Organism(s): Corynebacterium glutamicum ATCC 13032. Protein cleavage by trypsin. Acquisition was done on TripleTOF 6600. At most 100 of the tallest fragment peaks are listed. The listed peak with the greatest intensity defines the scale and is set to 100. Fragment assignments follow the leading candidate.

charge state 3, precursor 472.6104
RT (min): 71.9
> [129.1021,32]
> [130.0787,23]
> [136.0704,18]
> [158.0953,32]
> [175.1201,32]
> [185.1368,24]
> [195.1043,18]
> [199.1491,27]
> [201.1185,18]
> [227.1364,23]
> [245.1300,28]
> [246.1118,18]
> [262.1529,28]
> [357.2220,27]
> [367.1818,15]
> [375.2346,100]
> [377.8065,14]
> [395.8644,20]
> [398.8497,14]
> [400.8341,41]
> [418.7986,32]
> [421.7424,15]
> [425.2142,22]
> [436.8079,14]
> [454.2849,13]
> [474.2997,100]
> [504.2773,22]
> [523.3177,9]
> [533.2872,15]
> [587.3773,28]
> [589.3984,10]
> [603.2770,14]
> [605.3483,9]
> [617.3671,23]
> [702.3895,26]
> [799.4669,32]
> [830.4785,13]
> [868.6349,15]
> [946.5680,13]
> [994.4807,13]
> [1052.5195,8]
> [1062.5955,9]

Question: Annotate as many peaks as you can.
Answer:
ion	m/z
y(4)	474.2997
y(3)	375.2346
y(1)-NH3	158.0953
y(7)	799.4669
y(1)	175.1201
internal FP	245.1300
y(2)	262.1529
y(5)	587.3773
y(3)-H2O	357.2220
b(5)	617.3671
b(4)-NH3^2+	227.1364

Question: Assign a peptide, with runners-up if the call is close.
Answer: LLKDFPDLVISR
Certainty: 0.99
Other contenders: -

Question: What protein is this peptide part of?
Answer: Recombination protein RecR (recR, Q8NTQ8), residues 178 to 189.

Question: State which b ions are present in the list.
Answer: b5.

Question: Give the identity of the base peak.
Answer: m/z 474.2997 is y(4): the last 4 residues (VISR), charge 1+.

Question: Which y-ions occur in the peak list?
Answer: y1, y2, y3, y4, y5 and y7.